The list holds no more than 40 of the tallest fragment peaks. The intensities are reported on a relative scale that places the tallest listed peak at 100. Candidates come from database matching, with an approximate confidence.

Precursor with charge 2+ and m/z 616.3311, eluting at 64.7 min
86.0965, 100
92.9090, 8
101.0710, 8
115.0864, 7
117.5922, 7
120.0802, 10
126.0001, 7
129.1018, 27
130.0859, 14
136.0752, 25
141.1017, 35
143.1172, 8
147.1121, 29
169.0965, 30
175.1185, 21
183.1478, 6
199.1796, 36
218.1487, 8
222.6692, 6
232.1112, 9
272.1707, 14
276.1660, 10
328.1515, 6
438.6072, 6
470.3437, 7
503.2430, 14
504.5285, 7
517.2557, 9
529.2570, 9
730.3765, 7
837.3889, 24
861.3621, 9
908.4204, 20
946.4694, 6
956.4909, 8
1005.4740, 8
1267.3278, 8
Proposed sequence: ILPALDDEFAK
Reliability: high
PTMs: none
Calculated mass: 1230.6496 Da
Mass error: -1.6 ppm
Share of listed intensity explained: 62%
Cleavages seen: 5 of 10
Source protein: Trigger factor (tig, A0A0K2G6S9)
Organism: Nitrospira moscoviensis
Precursor neutral mass: 1230.648 Da
Residues the ladder does not order: L5-F9
Ions assigned: 86.0965 [imm(L/I)]; 120.0802 [imm(F)]; 129.1018 [y1-H2O]; 130.0859 [y1-NH3]; 141.1017 [int PA-CO]; 147.1121 [y1]; 169.0965 [int PA]; 199.1796 [a2]; 218.1487 [y2]; 503.2430 [y9++]; 837.3889 [y7]; 908.4204 [y8]; 1005.4740 [y9]

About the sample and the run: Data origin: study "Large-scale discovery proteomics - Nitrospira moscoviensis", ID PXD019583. The sample originates from Nitrospira moscoviensis. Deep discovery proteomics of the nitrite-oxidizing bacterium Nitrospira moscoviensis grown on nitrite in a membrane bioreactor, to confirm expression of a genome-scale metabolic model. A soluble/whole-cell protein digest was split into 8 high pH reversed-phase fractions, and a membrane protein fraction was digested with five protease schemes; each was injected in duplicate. Soluble proteins: bead/sonication lysis, TCA precipitation, urea, DTT/IAM, trypsin, high pH RP fractionation (8 fractions). Membranes: French press, ultracentrifugation, DDM solubilisation, LysC/trypsin/chymotrypsin digests, Oasis HLB. Nano-LC DDA on Q Exactive Plus, duplicate injections. Recorded for this sample: run type: fraction series; strain: M-1; genome: NZ_CP011801.1; material: cells; medium: NOB mineral salts medium with nitrite; setting: membrane bioreactor, steady state; extract: soluble protein fraction, high pH reversed-phase fractionated; fraction: high pH fraction 3. Protein digestion was performed with trypsin.